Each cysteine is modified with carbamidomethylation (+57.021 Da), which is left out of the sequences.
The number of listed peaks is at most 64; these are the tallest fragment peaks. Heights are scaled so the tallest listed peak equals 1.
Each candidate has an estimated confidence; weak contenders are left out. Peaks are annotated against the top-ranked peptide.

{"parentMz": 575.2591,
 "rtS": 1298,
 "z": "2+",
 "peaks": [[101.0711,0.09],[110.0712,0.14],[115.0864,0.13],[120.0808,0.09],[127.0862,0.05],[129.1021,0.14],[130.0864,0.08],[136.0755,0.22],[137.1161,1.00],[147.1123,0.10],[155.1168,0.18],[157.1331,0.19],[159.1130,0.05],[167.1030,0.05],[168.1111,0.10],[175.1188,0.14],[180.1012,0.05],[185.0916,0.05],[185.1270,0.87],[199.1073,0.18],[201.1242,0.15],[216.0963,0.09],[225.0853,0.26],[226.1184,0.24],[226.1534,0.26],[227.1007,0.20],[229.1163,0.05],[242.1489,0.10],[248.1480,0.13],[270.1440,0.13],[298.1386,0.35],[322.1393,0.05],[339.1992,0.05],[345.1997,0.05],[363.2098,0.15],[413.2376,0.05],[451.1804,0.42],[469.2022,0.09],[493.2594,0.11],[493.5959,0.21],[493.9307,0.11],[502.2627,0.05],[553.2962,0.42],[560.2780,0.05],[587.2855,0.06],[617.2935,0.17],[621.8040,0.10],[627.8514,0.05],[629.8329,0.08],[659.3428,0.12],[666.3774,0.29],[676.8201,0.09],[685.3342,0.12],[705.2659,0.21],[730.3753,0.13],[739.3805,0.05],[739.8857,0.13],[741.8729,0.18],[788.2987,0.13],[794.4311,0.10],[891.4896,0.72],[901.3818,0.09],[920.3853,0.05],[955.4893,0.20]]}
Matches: no reliable match

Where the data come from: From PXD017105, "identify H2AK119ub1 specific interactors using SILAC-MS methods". Derived from Homo sapiens. Recorded for this sample: strain: HEK293T; material: nuclear extract pull-down; extract: mononucleosome pull-down, in-gel digest; bait: H2AK119ub1 mononucleosome and unmodified H2A mononucleosome mixed. Proteolysis: trypsin. Which instrument and fragmentation? Q Exactive and HCD.